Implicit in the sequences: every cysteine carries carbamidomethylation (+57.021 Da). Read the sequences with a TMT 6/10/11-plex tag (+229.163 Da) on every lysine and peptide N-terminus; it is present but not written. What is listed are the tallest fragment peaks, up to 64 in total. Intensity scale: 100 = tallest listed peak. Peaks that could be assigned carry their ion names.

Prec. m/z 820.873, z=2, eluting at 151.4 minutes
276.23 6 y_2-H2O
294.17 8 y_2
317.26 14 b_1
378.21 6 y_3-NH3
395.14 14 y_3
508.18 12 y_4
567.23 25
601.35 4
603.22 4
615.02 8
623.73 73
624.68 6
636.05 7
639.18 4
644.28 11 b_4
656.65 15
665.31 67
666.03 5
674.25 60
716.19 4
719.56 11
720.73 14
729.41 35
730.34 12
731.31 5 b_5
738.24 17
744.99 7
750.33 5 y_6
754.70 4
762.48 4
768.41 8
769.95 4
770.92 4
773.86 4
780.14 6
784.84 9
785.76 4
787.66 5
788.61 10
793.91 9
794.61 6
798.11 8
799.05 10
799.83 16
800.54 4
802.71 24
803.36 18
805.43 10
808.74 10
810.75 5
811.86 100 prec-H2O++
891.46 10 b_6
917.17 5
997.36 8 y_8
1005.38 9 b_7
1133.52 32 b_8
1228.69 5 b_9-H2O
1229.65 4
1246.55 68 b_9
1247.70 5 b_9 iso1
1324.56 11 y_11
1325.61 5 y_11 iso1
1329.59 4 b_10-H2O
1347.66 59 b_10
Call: SPDDSCNQLTQF (99%)
Monoisotopic mass: 1639.7351 Da; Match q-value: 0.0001; Protein: Glycogen [starch] synthase, liver (Gys2, P17625); Protein positions: 559-570; Order not shown by the fragments: P2-D4, Q11-F12

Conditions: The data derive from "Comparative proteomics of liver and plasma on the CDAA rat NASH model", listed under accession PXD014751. The sample derives from Rattus norvegicus. Cleavage enzyme: trypsin. Recorded with CID fragmentation (instrument: Orbitrap Fusion Lumos). Low-resolution MS/MS; allow 0.5 m/z on fragment masses.